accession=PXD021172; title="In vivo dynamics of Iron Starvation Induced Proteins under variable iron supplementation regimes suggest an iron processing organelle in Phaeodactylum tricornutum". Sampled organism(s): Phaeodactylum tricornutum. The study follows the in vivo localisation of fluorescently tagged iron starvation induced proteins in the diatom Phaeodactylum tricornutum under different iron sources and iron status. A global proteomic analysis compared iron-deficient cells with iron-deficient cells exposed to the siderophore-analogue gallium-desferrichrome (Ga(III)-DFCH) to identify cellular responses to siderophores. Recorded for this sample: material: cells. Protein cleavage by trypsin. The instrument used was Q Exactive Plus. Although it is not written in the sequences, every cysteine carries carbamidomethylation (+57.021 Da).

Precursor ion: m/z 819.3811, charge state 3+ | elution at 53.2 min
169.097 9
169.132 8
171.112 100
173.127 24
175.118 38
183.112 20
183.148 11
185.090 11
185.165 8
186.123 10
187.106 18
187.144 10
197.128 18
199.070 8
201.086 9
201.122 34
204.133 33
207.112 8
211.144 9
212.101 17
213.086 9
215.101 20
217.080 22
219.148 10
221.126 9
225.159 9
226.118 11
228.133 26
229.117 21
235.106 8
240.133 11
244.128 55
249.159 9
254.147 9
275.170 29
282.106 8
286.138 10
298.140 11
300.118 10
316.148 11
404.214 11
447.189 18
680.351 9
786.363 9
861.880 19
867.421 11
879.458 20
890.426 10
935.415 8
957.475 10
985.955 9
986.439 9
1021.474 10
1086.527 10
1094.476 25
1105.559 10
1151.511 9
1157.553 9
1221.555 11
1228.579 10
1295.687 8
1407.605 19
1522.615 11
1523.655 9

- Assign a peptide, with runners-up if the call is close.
  1. VAVDTTFSLDDAAEGHM(+15.99)YLEAGK 0.99

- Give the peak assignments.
  171.112 [b2], 186.123 [y2-H2O], 187.106 [y2-NH3], 204.133 [y2], 275.170 [y3], 286.138 [internal AVD], 298.140 [internal VDT-H2O], 316.148 [internal VDT], 404.214 [y4], 680.351 [y6], 861.880 [y16++], 935.415 [y17++], 957.475 [y9-CH4SO], 1021.474 [y9], 1157.553 [y11-CH4SO], 1221.555 [y11], 1407.605 [y13]

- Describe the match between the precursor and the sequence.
  Expected m/z 819.3811; deviation +0.1 ppm.

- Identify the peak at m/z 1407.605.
  The signal at m/z 1407.605 is annotated y13: the last 13 residues (DAAEGHMYLEAGK), charge 1+.

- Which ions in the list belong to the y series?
  y2, y3, y4, y6, y9, y11, y13, y16 and y17.